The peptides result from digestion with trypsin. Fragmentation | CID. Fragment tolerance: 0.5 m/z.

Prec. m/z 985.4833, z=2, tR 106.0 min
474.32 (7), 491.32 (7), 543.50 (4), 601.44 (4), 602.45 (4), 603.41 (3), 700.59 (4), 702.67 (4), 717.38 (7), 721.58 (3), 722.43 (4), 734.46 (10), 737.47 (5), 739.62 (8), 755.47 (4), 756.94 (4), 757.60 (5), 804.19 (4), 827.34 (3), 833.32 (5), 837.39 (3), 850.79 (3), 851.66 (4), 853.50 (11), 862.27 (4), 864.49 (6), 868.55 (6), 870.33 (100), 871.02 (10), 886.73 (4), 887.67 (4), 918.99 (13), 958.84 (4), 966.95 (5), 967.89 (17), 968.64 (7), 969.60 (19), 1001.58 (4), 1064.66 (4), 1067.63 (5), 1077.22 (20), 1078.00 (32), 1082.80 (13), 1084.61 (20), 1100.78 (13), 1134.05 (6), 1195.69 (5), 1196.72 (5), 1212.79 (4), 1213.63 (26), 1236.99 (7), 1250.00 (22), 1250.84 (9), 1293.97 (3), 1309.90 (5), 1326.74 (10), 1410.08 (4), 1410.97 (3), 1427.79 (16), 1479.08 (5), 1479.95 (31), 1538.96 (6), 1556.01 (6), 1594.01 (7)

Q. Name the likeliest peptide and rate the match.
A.
1) LTSIQTLEDVK(+8.01)GWNEND (99%)

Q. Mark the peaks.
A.
mz,ion
474.32,y4-NH3+
491.32,y4+
543.50,b5+
717.38,y6-NH3+
734.46,y6+
739.62,b7-H2O+
757.60,b7+
853.50,y7-NH3+
868.55,b8-H2O+
870.33,y7+
886.73,b8+
969.60,y8+
1001.58,b9+
1067.63,y9-NH3+
1082.80,b10-H2O+
1084.61,y9+
1100.78,b10+
1195.69,y10-H2O+
1196.72,y10-NH3+
1213.63,y10+
1293.97,b12+
1326.74,y11+
1427.79,y12+
1479.95,b13+
1594.01,b14+

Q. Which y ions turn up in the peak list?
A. y4, y6, y7, y8, y9, y10, y11 and y12.

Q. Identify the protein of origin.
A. Malonyl CoA-acyl carrier protein transacylase (fabD, Q93QD4), residues 292 to 308 (other genes whose proteins hold it: 2).

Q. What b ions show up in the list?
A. b5, b7, b8, b9, b10, b12, b13 and b14.